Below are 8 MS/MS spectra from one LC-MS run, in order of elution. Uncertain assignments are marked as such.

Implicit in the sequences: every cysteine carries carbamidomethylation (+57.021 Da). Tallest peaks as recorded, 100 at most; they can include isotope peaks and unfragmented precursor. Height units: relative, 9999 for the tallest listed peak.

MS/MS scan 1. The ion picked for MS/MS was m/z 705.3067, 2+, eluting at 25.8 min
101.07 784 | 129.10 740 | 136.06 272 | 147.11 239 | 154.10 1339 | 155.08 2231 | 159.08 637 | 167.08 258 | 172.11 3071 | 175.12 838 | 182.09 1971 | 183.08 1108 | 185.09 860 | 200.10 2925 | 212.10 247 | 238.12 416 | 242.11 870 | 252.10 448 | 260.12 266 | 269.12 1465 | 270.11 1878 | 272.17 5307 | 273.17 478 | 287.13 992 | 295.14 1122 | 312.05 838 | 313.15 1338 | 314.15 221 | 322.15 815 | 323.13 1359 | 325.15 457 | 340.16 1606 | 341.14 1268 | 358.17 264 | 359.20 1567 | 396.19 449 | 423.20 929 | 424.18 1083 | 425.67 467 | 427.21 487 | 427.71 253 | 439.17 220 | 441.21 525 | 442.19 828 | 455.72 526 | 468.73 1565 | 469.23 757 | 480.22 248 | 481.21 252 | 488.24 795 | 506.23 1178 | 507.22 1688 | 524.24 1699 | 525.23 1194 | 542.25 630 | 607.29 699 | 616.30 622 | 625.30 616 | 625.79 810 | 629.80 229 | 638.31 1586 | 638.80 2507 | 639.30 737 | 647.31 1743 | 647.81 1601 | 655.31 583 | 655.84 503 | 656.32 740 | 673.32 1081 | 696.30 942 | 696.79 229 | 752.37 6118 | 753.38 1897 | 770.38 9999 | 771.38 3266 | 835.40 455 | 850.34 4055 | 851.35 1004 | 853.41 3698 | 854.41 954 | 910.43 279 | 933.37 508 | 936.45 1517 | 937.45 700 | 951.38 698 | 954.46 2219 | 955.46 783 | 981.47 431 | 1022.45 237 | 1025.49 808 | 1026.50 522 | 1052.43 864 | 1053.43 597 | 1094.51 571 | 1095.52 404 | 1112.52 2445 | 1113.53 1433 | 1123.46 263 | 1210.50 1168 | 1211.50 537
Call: QASATTPGQES[+79.9663]PR, probability 95%
Error: +0.3 ppm
From protein: Zinc finger piccolo-type domain-containing protein (EGK_11633, G7MIM0)
Taxon: Macaca mulatta
Fragment matches: 752.37 (y7-H3PO4); 272.17 (y2); 850.34 (y7); 853.41 (y8-H3PO4); 172.11 (a2); 200.10 (b2); 1112.52 (y11-H3PO4); 155.08 (internal PG); 954.46 (y9-H3PO4); 182.09 (b2-H2O); 270.11 (b3-NH3); 340.16 (b4-H2O); 269.12 (b3-H2O); 1113.53 (y11-H3PO4 isotope); 341.14 (b4-NH3); 1210.50 (y11); 183.08 (b2-NH3); 851.35 (y7 isotope); 287.13 (b3); 854.41 (y8-H3PO4 isotope); 696.30 (parent-H2O 2+); 242.11 (internal SAT-H2O); 1052.43 (y9); 175.12 (y1); 442.19 (b5-NH3); 1025.49 (y10-H3PO4); 101.07 (a1); 955.46 (y9-H3PO4 isotope); 951.38 (y8); 159.08 (internal AS); 542.25 (b6-H2O); 1053.43 (y9 isotope); 655.31 (y6-H3PO4); 1211.50 (y11 isotope); 441.21 (b5-H2O); 1026.50 (y10-H3PO4 isotope); 933.37 (y8-H2O); 427.21 (y8-H3PO4 2+); 273.17 (y2 isotope); 425.67 (y7 2+); 260.12 (internal SAT); 358.17 (b4); 427.71 (y8-H3PO4 2+ isotope); 696.79 (parent-H2O 2+ isotope); 439.17 (y3)

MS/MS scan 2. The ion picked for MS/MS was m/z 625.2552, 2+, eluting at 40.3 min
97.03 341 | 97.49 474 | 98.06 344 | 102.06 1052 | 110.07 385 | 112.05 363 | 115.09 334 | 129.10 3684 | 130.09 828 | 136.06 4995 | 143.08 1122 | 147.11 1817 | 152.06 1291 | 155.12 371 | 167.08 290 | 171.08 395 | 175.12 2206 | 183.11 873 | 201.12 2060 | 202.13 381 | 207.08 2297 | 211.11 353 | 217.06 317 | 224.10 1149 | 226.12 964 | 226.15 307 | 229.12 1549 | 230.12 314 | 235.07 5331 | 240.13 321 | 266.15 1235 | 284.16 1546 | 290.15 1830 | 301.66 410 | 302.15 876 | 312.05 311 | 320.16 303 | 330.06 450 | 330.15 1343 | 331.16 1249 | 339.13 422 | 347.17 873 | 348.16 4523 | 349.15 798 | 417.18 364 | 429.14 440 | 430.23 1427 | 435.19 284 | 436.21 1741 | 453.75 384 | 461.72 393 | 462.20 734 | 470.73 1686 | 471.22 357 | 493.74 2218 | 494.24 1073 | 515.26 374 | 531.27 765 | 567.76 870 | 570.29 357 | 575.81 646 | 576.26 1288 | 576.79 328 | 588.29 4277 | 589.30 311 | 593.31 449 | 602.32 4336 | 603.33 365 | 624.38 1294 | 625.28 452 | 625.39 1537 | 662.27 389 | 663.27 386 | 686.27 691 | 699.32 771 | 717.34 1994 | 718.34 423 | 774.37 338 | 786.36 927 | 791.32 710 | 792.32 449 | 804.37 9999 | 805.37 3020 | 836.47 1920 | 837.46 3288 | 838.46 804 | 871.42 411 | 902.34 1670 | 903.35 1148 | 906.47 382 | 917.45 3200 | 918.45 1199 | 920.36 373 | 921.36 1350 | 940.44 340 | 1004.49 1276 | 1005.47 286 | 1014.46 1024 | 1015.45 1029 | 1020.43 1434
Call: M[+15.9949]SISEGTVS[+79.9663]DK, probability 99%
Error: +1.1 ppm
Fragment matches: 804.37 (y8-H3PO4); 235.07 (b2); 348.16 (b3); 588.29 (y6-H3PO4); 129.10 (y1-H2O); 917.45 (y9-H3PO4); 805.37 (y8-H3PO4 isotope); 207.08 (a2); 201.12 (internal SI); 717.34 (y7-H3PO4); 147.11 (y1); 902.34 (y8); 284.16 (b3-CH4SO); 430.23 (y4-H3PO4); 330.15 (b3-H2O); 576.26 (parent-H3PO4 2+); 1004.49 (y10-H3PO4); 331.16 (y3-H3PO4); 918.45 (y9-H3PO4 isotope); 903.35 (y8 isotope); 102.06 (imm E); 183.11 (internal SI-H2O); 130.09 (y1-NH3); 531.27 (y5-H3PO4); 686.27 (y6); 429.14 (y3); 171.08 (b2-CH4SO); 202.13 (internal SI isotope); 417.18 (b4-H2O); 217.06 (b2-H2O); 589.30 (y6-H3PO4 isotope); 320.16 (a3); 435.19 (b4)

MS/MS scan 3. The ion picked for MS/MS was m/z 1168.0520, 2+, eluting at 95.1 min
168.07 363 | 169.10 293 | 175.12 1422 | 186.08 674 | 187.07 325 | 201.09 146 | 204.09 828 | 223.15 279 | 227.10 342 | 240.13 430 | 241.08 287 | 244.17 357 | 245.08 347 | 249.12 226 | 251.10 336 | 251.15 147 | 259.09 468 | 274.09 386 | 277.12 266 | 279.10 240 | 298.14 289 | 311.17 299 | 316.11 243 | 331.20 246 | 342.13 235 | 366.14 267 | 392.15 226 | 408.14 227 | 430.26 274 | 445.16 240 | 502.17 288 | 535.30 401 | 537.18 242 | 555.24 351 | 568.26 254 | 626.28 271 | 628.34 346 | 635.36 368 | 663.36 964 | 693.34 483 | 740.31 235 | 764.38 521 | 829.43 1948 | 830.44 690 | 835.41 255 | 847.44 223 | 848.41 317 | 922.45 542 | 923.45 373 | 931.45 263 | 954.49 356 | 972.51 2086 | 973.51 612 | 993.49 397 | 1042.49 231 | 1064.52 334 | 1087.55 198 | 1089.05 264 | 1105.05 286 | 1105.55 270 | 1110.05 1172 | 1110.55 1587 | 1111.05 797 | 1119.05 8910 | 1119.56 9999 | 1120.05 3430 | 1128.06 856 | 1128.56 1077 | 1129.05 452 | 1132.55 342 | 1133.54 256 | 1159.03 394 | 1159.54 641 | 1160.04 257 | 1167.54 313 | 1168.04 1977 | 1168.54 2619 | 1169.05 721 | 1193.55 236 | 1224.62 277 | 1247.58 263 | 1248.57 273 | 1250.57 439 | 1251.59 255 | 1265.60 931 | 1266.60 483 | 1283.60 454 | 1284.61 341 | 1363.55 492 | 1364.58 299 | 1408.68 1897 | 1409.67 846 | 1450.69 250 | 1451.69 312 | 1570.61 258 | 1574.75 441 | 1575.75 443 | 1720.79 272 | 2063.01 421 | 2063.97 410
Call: [-17.0265]-QPGLRQPS[+79.9663]PSHDGSLSPLQDR, probability 90%
Error: +6.0 ppm
Fragment matches: 1119.56 (parent-H3PO4 2+ isotope); 1119.05 (parent-H3PO4 2+); 1120.05 (parent-H3PO4 2+ 2nd isotope); 1168.54 (parent 2+ isotope); 972.51 (y9); 1168.04 (parent 2+); 829.43 (b8-H3PO4); 1408.68 (y13); 175.12 (y1); 663.36 (b6); 1265.60 (b12-H3PO4); 1169.05 (parent 2+ 2nd isotope); 830.44 (b8-H3PO4 isotope); 1159.54 (parent-H2O 2+ isotope); 973.51 (y9 isotope); 1266.60 (b12-H3PO4 isotope); 1575.75 (y15-H3PO4 isotope); 1574.75 (y15-H3PO4); 535.30 (b5); 1159.03 (parent-H2O 2+); 635.36 (a6); 954.49 (y9-H2O); 628.34 (y5); 1160.04 (parent-H2O 2+ 2nd isotope)

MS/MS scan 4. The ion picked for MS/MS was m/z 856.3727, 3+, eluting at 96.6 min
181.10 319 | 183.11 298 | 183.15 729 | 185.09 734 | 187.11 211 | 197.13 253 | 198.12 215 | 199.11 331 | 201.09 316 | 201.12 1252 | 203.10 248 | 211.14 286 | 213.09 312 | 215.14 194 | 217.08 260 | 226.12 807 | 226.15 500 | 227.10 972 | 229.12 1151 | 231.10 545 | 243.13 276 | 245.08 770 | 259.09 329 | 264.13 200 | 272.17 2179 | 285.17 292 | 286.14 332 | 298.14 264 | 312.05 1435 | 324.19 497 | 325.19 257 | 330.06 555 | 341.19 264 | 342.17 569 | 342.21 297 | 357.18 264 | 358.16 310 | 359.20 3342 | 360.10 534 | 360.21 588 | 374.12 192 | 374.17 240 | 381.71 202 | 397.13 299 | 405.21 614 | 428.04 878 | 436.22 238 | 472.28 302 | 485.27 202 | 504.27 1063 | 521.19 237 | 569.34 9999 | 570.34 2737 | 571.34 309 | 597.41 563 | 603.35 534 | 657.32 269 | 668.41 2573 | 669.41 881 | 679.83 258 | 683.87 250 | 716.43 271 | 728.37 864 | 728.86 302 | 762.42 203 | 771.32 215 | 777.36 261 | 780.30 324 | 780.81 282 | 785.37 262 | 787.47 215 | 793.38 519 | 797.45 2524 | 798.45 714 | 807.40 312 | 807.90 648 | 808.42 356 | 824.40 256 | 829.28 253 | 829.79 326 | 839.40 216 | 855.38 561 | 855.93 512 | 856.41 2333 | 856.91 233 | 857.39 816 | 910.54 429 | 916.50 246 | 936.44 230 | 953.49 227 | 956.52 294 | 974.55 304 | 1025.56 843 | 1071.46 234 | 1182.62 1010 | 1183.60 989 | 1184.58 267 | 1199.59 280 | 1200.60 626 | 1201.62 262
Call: VADAKGDS[+79.9663]ESEEDEDLEVPIPSR, probability 50% or VADAKGDSES[+79.9663]EEDEDLEVPIPSR, probability 50%
Fragment matches (top candidate): 569.34 (y5); 359.20 (y3); 570.34 (y5 isotope); 668.41 (y6); 797.45 (y7); 201.12 (internal DL-CO); 229.12 (internal DL); 504.27 (y9-H2O 2+); 669.41 (y6 isotope); 1025.56 (y9); 245.08 (internal ED); 185.09 (internal PS); 183.15 (internal PI-CO); 798.45 (y7 isotope); 360.21 (y3 isotope); 342.17 (y3-NH3); 231.10 (internal EE-CO); 360.10 (internal DED); 910.54 (y8); 286.14 (b3); 259.09 (internal EE); 829.79 (b15 2+ isotope); 780.30 (b15-H3PO4 2+); 358.16 (internal EDL); 571.34 (y5 2nd isotope); 472.28 (y4); 285.17 (y5 2+); 211.14 (internal PI); 780.81 (b15-H3PO4 2+ isotope); 243.13 (internal LE); 657.32 (b7); 357.18 (b4); 341.19 (y3-H2O); 217.08 (internal ES); 197.13 (internal VP); 829.28 (b15 2+); 1071.46 (b11-H3PO4); 485.27 (b5); 215.14 (internal LE-CO)

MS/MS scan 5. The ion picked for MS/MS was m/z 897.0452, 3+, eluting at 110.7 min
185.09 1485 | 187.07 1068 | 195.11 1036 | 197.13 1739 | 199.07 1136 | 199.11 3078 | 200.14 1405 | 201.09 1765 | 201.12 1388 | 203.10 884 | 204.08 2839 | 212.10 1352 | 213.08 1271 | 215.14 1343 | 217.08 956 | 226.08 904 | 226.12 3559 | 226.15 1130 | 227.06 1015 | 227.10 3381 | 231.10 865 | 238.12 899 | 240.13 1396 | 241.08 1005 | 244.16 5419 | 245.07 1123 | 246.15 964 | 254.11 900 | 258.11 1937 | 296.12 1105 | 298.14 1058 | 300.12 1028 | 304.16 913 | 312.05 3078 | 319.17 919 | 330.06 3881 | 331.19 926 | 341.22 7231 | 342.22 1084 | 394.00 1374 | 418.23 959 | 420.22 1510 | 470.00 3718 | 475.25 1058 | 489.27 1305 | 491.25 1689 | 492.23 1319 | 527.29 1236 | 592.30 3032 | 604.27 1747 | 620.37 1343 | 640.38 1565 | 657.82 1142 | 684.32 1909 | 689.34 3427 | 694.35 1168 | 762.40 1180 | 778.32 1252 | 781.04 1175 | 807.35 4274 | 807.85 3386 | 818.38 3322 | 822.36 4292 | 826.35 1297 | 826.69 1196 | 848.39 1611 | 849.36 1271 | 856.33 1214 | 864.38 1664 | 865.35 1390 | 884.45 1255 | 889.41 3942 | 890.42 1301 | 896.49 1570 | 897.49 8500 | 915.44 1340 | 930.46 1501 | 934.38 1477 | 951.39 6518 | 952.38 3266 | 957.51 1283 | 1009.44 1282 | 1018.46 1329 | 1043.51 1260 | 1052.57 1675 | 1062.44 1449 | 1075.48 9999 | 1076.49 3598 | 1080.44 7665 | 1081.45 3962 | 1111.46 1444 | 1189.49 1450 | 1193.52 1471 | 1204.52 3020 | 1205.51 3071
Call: RQILEMS[+79.9663]AEEDNLEEDDTATSGR, probability 90%
Error: -3.1 ppm
Fragment matches: 1080.44 (y10); 951.39 (y9); 822.36 (y8); 592.30 (y6); 491.25 (y5); 864.38 (parent-H3PO4 3+); 640.38 (b5); 420.22 (y4); 934.38 (b15 2+); 1193.52 (y11); 1062.44 (y10-H2O); 1009.44 (b8); 319.17 (y3)

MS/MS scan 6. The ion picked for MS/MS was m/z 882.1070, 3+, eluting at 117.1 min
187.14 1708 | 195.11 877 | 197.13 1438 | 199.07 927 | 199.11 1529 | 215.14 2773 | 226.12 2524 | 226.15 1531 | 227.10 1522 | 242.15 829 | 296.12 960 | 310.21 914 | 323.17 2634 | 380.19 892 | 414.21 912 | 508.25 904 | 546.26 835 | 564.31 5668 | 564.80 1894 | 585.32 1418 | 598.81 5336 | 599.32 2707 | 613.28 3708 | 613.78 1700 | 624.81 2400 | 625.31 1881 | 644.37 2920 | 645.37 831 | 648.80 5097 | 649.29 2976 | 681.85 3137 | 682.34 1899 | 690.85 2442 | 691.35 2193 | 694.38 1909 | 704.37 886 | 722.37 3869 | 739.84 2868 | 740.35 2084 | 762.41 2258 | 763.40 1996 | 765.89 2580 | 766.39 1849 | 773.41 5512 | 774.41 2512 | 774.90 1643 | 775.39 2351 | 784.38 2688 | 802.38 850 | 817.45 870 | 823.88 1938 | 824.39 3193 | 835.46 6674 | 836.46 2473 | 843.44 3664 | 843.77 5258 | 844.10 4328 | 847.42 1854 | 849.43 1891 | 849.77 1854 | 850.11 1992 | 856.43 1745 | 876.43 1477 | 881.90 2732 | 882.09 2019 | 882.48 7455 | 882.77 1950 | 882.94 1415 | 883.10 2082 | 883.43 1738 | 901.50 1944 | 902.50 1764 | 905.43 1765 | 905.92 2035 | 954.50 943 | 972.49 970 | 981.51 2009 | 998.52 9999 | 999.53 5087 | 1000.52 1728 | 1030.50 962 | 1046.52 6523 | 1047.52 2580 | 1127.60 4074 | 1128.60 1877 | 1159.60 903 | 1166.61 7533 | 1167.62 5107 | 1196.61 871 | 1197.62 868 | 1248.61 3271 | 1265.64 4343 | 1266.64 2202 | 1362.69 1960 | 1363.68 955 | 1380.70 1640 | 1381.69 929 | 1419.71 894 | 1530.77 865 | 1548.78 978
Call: LTIQEHLYPAPSS[+79.9663]PEKEQLLDR, probability 95%
Error: +1.7 ppm
Fragment matches: 998.52 (b8); 1166.61 (b10); 835.46 (b7); 564.31 (y9 2+); 773.41 (y6); 598.81 (y10-H3PO4 2+); 1167.62 (b10 isotope); 999.53 (b8 isotope); 1127.60 (y9); 722.37 (b6); 824.39 (y14 2+ isotope); 644.37 (y5); 739.84 (y12 2+); 215.14 (b2); 599.32 (y10-H3PO4 2+ isotope); 774.41 (y6 isotope); 690.85 (y12-H3PO4 2+); 905.92 (y15 2+ isotope); 882.09 (parent 3+); 981.51 (b8-NH3); 850.11 (parent-H3PO4 3+ 2nd isotope); 901.50 (y7); 823.88 (y14 2+); 564.80 (y9 2+ isotope); 849.43 (parent-H3PO4 3+); 1128.60 (y9 isotope); 849.77 (parent-H3PO4 3+ isotope); 905.43 (y15 2+); 902.50 (y7 isotope); 856.43 (y15-H3PO4 2+); 187.14 (a2); 774.90 (y14-H3PO4 2+); 1380.70 (y12-H3PO4); 199.11 (internal PE-CO); 227.10 (internal PE); 876.43 (parent-NH3 3+); 197.13 (b2-H2O); 585.32 (b5); 1548.78 (y14-H3PO4); 1030.50 (y17 2+); 310.21 (b3-H2O); 414.21 (internal HLY); 508.25 (internal IQEH); 1419.71 (b13-H3PO4); 380.19 (internal EHL); 704.37 (b6-H2O); 1196.61 (y10-H3PO4); 817.45 (b7-H2O); 1197.62 (y10-H3PO4 isotope); 645.37 (y5 isotope); 242.15 (internal IQ)

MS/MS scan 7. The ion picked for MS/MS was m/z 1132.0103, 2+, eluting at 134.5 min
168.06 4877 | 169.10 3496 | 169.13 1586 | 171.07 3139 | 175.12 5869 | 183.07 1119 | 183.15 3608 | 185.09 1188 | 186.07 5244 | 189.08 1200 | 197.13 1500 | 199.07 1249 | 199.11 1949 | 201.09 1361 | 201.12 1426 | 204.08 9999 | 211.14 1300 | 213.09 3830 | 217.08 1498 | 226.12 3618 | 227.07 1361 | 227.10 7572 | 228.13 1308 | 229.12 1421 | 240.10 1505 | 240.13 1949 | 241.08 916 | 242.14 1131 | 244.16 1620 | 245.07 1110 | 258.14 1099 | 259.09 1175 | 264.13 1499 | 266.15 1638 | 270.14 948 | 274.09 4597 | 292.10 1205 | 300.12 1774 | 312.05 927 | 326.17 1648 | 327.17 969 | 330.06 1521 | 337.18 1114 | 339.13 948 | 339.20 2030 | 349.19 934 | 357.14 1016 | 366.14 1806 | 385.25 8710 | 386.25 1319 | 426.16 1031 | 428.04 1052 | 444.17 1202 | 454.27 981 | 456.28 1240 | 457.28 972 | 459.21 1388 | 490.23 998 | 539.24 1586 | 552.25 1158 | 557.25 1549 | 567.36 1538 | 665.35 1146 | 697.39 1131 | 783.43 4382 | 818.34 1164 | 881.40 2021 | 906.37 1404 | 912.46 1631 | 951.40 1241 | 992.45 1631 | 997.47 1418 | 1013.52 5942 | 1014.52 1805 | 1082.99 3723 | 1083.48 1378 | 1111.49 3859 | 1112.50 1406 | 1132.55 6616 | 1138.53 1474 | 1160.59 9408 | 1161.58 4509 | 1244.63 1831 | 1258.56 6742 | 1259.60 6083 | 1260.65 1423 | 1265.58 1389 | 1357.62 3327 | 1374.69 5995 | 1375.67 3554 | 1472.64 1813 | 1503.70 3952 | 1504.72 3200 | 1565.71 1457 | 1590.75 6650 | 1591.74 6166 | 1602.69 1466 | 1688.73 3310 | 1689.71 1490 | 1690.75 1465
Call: STEGSLSEDVFTESELS[+79.9663]PIR, probability 99%
Error: +5.3 ppm
From protein: Oxidation resistance protein 1 (OXR1, A0A5F7ZXG1)
Taxon: Macaca mulatta
Fragment matches: 1160.59 (y10-H3PO4); 385.25 (y3); 1258.56 (y10); 1590.75 (y14-H3PO4); 1374.69 (y12-H3PO4); 1013.52 (y9-H3PO4); 175.12 (y1); 783.43 (y7-H3PO4); 1503.70 (y13-H3PO4); 1111.49 (y9); 1082.99 (parent-H3PO4 2+); 1357.62 (y11); 1688.73 (y14); 171.07 (b2-H2O); 881.40 (y7); 240.13 (internal GSL-H2O); 1472.64 (y12); 1014.52 (y9-H3PO4 isotope); 300.12 (b3-H2O); 912.46 (y8-H3PO4); 992.45 (y8-H2O); 557.25 (b6-H2O); 567.36 (y5-H3PO4); 1112.50 (y9 isotope); 906.37 (b9); 386.25 (y3 isotope); 444.17 (b5-H2O); 189.08 (b2); 552.25 (y4); 665.35 (y5); 258.14 (internal GSL); 357.14 (b4-H2O); 454.27 (y4-H3PO4)

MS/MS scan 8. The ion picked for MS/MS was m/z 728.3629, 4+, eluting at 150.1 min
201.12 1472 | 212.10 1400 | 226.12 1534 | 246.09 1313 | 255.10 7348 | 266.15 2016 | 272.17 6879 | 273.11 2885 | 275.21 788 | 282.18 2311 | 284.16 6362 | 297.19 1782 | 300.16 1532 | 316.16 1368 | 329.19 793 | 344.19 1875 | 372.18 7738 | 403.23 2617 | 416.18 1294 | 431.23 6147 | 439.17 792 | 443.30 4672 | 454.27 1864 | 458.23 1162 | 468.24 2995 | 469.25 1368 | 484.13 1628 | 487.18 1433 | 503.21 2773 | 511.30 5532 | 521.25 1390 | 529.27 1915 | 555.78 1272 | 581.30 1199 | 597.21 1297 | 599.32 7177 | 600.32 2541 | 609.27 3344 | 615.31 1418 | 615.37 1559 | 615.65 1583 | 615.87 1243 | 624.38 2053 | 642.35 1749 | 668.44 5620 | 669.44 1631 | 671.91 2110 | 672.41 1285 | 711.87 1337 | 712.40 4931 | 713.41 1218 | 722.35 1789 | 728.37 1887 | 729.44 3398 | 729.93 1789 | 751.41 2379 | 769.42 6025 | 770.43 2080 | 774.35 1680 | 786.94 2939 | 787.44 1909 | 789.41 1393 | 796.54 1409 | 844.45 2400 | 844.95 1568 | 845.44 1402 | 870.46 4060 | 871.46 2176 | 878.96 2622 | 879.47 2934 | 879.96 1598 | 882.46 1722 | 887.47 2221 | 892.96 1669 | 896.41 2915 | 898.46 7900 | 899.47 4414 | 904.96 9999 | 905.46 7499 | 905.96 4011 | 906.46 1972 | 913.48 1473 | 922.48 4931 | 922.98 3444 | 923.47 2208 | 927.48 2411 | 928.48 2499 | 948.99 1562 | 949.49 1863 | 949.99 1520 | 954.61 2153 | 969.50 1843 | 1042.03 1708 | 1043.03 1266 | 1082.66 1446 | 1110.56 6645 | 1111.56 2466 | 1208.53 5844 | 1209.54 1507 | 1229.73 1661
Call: SPVFPALGEASS[+79.9663]DDDLFQSAKPKPAKK, probability 90% or SPVFPALGEAS[+79.9663]SDDDLFQSAKPKPAKK, probability 5%
Error: +0.4 ppm
Fragment matches (top candidate): 898.46 (b9); 599.32 (b6); 284.16 (b3); 431.23 (b4); 769.42 (b8); 668.44 (y6); 712.40 (b7); 922.48 (y17-H3PO4 2+); 443.30 (y4); 899.47 (b9 isotope); 922.98 (y17-H3PO4 2+ isotope); 468.24 (internal PALGE); 786.94 (y14 2+); 879.47 (y16-H3PO4 2+ isotope); 878.96 (y16-H3PO4 2+); 403.23 (a4); 600.32 (b6 isotope); 844.45 (y15 2+); 751.41 (b8-H2O); 282.18 (internal PAL); 954.61 (y9); 671.91 (y12 2+); 770.43 (b8 isotope); 266.15 (b3-H2O); 787.44 (y14 2+ isotope); 969.50 (b10); 297.19 (internal AKP); 1229.73 (y11); 669.44 (y6 isotope); 844.95 (y15 2+ isotope); 615.37 (y11 2+); 300.16 (internal LGE); 1082.66 (y10); 796.54 (y7); 845.44 (y15 2+ 2nd isotope); 316.16 (internal FPA); 469.25 (internal PALGE isotope); 672.41 (y12 2+ isotope); 615.87 (y11 2+ isotope); 713.41 (b7 isotope); 581.30 (b6-H2O); 275.21 (y2)

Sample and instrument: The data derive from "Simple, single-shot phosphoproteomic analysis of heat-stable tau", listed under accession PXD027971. The study covers Macaca mulatta and Rattus norvegicus. Sample details: material: dorsolateral prefrontal cortex; time: 25.3 years of age; age group: aged; extract: heat-stable fraction, TiO2 phosphopeptide enrichment. Enzymatic digestion was performed using trypsin. Instrument: Q Exactive.